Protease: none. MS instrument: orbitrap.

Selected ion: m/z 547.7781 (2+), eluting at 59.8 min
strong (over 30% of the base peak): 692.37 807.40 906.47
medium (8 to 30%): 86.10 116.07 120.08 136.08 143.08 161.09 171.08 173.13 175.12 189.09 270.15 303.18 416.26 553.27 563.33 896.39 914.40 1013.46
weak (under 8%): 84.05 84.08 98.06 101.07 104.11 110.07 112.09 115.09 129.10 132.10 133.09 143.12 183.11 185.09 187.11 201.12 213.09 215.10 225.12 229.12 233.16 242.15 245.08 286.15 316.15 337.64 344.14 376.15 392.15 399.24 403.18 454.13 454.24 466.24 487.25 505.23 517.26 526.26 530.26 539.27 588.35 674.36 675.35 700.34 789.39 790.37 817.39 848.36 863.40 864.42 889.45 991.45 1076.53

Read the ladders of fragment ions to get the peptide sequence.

The precursor's neutral mass is 1093.542 Da, given m/z 547.7781 and charge 2+.

From the C-terminus, the y series, with water plus one proton (19.018) as its origin:
y1 175.12: +156.10 = R
y2 303.18: +128.06 = Q
y3 416.26: +113.08 = L/I
y4 563.33: +147.07 = F
y5 692.37: +129.04 = E
y6 807.40: +115.03 = D
y7 906.47: +99.07 = V
Step from the final y ion to the whole peptide (MH+): 188.08 = a mass that would fit G + M, or S + T

b ions, from the N-terminus, starting at a proton (1.007):
b2 189.09: +188.08 = a mass that would fit S + T
b4 403.18: +214.09 = a mass that would fit D + V

What the steps support is [188.08]VDEFLQR; they leave the rest open. L stands for leucine or isoleucine, which have the same mass.

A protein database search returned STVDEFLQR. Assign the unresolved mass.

188.08: ST, 188.080 by calculation
Peptide mass: 1093.540 Da (calculated).

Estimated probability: 99%
Peak identities: [(175.12, "y1"), (303.18, "y2"), (416.26, "y3"), (563.33, "y4"), (692.37, "y5"), (807.40, "y6"), (906.47, "y7"), (189.09, "b2"), (403.18, "b4"), (286.15, "y2-NH3"), (399.24, "y3-NH3"), (675.35, "y5-NH3"), (789.39, "y6-H2O"), (790.37, "y6-NH3"), (889.45, "y7-NH3"), (171.08, "b2-H2O"), (270.15, "b3-H2O"), (161.09, "a2"), (173.13, "int TV-CO"), (183.11, "int TV-H2O"), (187.11, "int VD-CO"), (201.12, "int TV"), (215.10, "int VD"), (242.15, "int LQ"), (245.08, "int DE"), (316.15, "int TVD"), (344.14, "int VDE"), (392.15, "int DEF"), (505.23, "int DEFL"), (84.05, "imm. E-H2O"), (86.10, "imm. L/I"), (101.07, "imm. Q"), (112.09, "imm. R-NH3"), (120.08, "imm. F")]